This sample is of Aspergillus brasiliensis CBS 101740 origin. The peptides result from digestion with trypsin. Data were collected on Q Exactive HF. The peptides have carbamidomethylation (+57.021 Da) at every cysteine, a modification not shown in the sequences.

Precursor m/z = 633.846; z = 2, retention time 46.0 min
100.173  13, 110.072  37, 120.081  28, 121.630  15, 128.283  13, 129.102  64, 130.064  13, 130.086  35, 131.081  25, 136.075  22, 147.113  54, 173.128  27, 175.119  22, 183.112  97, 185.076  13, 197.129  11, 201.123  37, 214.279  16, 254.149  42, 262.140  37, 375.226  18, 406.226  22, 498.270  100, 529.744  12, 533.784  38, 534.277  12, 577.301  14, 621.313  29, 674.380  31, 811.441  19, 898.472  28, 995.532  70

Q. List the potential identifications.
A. LSAPSHWLLDK
Confidence: very strong, 99%

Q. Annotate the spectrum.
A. {"147.113": "y1 +K", "262.140": "y2 +D", "375.226": "y3 +L", "674.380": "y5 +WL", "811.441": "y6 +H", "406.226": "y6++", "898.472": "y7 +S", "995.532": "y8 +P", "498.270": "y8++", "533.784": "y9++ +A", "577.301": "y10++ +S", "201.123": "b2 +LS", "129.102": "y1-H2O", "130.086": "y1-NH3", "183.112": "b2-H2O", "254.149": "b3-H2O", "173.128": "a2", "621.313": "int(PSHWL)", "110.072": "imm H"}

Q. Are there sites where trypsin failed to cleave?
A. No missed cleavages.

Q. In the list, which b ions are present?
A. b2.